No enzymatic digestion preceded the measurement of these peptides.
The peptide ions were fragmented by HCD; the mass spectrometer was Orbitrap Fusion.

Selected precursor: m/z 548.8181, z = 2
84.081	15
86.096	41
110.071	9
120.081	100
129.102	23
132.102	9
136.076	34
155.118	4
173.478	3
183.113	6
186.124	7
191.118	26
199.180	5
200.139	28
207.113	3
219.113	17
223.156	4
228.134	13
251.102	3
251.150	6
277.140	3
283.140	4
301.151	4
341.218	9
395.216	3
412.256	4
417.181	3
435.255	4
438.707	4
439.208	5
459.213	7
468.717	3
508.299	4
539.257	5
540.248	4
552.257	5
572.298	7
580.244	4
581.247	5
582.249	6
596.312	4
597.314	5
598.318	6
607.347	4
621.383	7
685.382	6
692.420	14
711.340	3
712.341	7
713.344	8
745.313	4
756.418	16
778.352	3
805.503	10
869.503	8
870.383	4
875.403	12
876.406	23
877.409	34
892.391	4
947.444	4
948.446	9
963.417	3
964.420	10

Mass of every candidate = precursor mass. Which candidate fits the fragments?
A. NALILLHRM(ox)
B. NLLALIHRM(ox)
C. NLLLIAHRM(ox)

Candidate B. In terms of matched b and y ions, the counts are 4 for A, 9 for B and 6 for C.

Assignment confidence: confident
Assignments: 459.213 y3, 572.298 y4, 685.382 y5, 756.418 y6, 869.503 y7, 435.255 y7++, 228.134 b2, 341.218 b3, 412.256 b4, 395.216 y3-CH4SO, 508.299 y4-CH4SO, 621.383 y5-CH4SO, 692.420 y6-CH4SO, 805.503 y7-CH4SO, 200.139 a2, 86.096 imm L/I, 110.071 imm H